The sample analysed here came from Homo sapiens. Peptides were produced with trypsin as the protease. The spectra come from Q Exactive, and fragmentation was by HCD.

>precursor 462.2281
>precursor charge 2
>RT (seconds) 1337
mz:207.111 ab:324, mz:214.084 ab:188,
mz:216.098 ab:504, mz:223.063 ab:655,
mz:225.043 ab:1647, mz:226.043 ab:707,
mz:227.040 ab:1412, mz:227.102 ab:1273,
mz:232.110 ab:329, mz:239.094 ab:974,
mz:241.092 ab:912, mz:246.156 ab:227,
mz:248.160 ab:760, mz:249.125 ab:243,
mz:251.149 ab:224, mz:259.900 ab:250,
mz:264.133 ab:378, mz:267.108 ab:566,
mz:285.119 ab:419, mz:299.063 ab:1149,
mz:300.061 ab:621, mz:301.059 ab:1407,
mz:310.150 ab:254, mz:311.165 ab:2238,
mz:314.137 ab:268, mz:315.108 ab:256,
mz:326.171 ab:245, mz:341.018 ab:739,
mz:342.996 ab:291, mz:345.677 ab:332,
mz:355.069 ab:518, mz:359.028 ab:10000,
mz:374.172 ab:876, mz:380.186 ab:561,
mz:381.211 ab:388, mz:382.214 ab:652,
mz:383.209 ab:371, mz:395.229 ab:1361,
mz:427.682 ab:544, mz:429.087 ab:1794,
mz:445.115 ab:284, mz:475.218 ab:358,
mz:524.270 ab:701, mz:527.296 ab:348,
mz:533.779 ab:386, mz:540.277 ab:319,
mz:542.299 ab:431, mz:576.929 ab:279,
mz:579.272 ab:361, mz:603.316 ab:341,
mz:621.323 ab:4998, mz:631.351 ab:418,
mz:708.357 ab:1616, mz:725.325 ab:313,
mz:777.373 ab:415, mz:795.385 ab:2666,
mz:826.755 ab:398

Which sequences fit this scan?
GASSPEFTK (near certain)

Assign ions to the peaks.
b3 at 216.10; y2 at 248.16; b4-H2O at 285.12; y5²⁺ at 311.17; internal SPE at 314.14; y6-H2O²⁺ at 345.68; internal PEF at 374.17; y3 at 395.23; internal PEFT at 475.22; y4 at 524.27; y5-H2O at 603.32; y5 at 621.32; y6 at 708.36; y7-H2O at 777.37; y7 at 795.39

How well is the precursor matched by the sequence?
That is an error of +2.2 ppm, since the calculated m/z is 462.2271.

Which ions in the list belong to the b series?
b3.

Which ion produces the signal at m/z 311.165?
At m/z 311.165: y5²⁺, corresponding to the last 5 residues (PEFTK), charge 2+.